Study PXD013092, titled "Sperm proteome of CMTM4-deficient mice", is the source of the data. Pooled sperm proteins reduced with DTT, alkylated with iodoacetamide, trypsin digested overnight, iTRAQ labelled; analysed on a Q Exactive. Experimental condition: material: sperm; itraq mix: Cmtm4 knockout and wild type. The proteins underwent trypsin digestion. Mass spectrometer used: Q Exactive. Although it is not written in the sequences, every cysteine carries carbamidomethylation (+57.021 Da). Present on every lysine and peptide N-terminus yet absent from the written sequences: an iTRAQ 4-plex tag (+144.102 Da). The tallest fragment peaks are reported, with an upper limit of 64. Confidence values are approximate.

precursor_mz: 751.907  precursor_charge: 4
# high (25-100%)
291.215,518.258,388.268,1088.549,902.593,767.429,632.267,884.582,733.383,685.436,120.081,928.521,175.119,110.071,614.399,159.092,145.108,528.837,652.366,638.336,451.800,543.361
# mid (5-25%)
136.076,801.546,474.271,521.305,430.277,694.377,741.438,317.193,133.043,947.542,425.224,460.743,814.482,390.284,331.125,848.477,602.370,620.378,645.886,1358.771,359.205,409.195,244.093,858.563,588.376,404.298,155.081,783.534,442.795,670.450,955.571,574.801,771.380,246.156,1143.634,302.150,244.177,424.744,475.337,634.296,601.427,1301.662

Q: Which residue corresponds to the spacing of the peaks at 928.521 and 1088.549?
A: The two peaks differ by 160.028; this matches cysteine (C) with carbamidomethylation, residue mass 160.031.

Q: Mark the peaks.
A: y1 +R 175.119, y2 +A 246.156, y3 +A 317.193, y4 +I 430.277, y5 +L 543.361, y6 +A 614.399, y7 +A 685.436, y8 +E 814.482, y9 +N 928.521, y10 +C 1088.549, y12 +NV 1301.662, b3 +KLA 601.427, b5 +SL 801.546, b6 +T 902.593, b6²⁺ 451.800, b8²⁺ +PG 528.837, b9²⁺ +F 602.370, b10²⁺ +S 645.886, b13²⁺ +GAD 767.429, b4-H2O 670.450, b5-H2O 783.534, b6-H2O 884.582, b6-H2O²⁺ 442.795, int(PG) 155.081, int(NE) 244.093, int(PGF) 302.150, int(SGAD) 331.125, F immonium 120.081, C(cam) immonium 133.043, cleaved tag 145.108

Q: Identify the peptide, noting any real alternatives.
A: KLASLTPGFSGADVANVCNEAALIAAR
Confidence: 99%

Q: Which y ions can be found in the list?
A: y1, y2, y3, y4, y5, y6, y7, y8, y9, y10 and y12.

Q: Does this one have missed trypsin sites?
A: The chain stayed uncut after K1, which makes 1.